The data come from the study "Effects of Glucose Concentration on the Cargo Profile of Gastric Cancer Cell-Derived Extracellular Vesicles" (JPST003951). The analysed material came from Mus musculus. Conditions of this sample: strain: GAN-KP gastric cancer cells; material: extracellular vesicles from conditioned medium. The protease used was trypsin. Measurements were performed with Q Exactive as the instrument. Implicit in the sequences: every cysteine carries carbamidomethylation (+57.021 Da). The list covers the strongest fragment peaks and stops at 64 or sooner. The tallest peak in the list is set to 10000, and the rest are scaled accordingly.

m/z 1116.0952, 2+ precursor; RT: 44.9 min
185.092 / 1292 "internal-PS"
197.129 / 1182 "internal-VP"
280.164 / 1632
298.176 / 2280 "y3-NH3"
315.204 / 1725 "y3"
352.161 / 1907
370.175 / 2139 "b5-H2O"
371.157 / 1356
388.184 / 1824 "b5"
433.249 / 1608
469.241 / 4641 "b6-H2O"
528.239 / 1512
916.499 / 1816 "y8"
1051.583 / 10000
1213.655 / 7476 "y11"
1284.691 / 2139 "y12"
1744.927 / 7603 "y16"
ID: AATSGVPSIYAPSIYTHLSPAK - 90%
Molecular formula: C102H159N25O31
Error: +5.6 ppm
Bond coverage: 6 of 21
Protein match: Lipolysis-stimulated lipoprotein receptor (Lsr, Q99KG5)
Position in protein: 261-282
Protein's organism: Mus musculus
Neutral mass: 2230.176 Da